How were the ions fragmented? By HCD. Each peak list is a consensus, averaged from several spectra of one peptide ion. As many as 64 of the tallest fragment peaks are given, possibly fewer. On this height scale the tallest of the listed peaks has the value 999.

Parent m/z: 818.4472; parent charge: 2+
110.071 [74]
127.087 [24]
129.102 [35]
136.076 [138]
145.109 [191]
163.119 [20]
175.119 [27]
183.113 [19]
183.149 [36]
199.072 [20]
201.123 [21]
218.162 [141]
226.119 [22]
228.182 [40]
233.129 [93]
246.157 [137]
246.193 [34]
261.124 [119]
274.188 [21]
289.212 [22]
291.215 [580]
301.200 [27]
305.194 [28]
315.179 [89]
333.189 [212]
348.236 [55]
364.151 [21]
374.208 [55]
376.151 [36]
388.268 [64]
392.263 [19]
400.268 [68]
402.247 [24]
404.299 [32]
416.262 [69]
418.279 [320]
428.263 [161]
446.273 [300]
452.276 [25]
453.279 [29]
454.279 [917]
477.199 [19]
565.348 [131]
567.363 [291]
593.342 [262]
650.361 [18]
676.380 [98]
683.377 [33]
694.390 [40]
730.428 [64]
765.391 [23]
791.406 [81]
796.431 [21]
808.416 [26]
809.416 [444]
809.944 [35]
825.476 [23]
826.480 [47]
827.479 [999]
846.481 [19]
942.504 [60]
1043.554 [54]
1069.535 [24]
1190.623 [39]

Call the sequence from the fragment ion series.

The precursor's neutral mass is 1634.880 Da, given m/z 818.4472 and charge 2+.

y ions, from the C-terminus, starting at water plus a proton (19.018):
y1 291.215: +272.197 = K(+144.10)
y2 454.279: +163.064 = Y
y3 567.363: +113.084 = L/I
y4 730.428: +163.065 = Y
y5 827.479: +97.051 = P
y6 942.504: +115.025 = D
y7 1043.554: +101.050 = T
y8 1190.623: +147.069 = F
Going from the last y ion to the whole peptide (MH+): 445.26 = a stretch that the mass alone does not identify

b series, read from the N-terminus, beginning at a proton (1.007):
b1 246.157: +245.150 = T with the terminal +144.10
b2 333.189: +87.032 = S
b3 446.273: +113.084 = L/I
b4 593.342: +147.069 = F
b5 694.390: +101.048 = T
b6 809.416: +115.026 = D
b8 1069.535: +260.119 = possibly L/I + M(+15.99), or P + Y
Whole peptide (MH+, less water) minus the last b ion: 548.34 = a stretch that the mass alone does not identify

The peptide that matches is (itraq4)-TSIFTDPYIYK(itraq4), with a calculated mass of 1634.880 Da. The masses do not tell L from I, so that choice is not read from the ladders.

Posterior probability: 0.99
Peak labels:
mz,ion
291.215,y1
454.279,y2
567.363,y3
730.428,y4
827.479,y5
942.504,y6
1043.554,y7
1190.623,y8
246.157,b1
333.189,b2
446.273,b3
593.342,b4
694.390,b5
809.416,b6
1069.535,b8
274.188,y1-NH3
315.179,b2-H2O
428.263,b3-H2O
676.380,b5-H2O
791.406,b6-H2O
218.162,a1
305.194,a2
418.279,a3
565.348,a4
183.113,int(SI-H2O)
201.123,int(SI)
233.129,int(PY-CO)
261.124,int(PY)
364.151,int(FTD)
374.208,int(PYI)
376.151,int(DPY)
477.199,int(TDPY)
136.076,Imm-Y
145.109,whole tag